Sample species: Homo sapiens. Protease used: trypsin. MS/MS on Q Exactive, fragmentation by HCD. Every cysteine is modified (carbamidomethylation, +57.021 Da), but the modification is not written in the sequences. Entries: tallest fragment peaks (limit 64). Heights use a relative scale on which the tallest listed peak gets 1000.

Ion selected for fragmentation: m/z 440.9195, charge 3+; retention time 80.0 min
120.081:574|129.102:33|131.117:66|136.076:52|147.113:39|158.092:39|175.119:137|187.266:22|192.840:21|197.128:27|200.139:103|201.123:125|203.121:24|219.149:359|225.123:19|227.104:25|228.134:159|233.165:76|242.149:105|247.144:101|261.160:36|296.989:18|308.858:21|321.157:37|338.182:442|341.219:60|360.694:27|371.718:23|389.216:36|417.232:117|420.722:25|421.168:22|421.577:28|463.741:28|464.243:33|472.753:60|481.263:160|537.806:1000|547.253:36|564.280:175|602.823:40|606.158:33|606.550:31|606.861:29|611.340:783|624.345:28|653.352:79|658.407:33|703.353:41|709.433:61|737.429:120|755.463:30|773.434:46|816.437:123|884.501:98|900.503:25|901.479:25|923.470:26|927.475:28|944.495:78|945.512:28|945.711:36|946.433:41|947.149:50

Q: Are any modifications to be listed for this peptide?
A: None to report.

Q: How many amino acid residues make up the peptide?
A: Length: 10 residues.

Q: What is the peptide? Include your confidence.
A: VFLQLRPEYR 99%

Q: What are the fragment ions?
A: 120.08 [F immonium], 136.08 [Y immonium], 158.09 [y1-NH3], 175.12 [y1], 219.15 [a2], 227.10 [internal PE], 233.17 [internal FL-CO], 242.15 [internal LQ], 247.14 [b2], 261.16 [internal FL], 321.16 [y2-NH3], 338.18 [y2], 360.69 [y5++], 389.22 [internal FLQ], 417.23 [y6++], 472.75 [y7-NH3++], 481.26 [y7++], 537.81 [y8++], 547.25 [y4-NH3], 564.28 [y4], 602.82 [y9-NH3++], 611.34 [y9++], 703.35 [y5-NH3], 816.44 [y6-NH3], 944.50 [y7-NH3]

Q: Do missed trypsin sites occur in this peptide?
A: Missed sites: 0.

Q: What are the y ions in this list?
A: y1, y2, y4, y5, y6, y7, y8 and y9.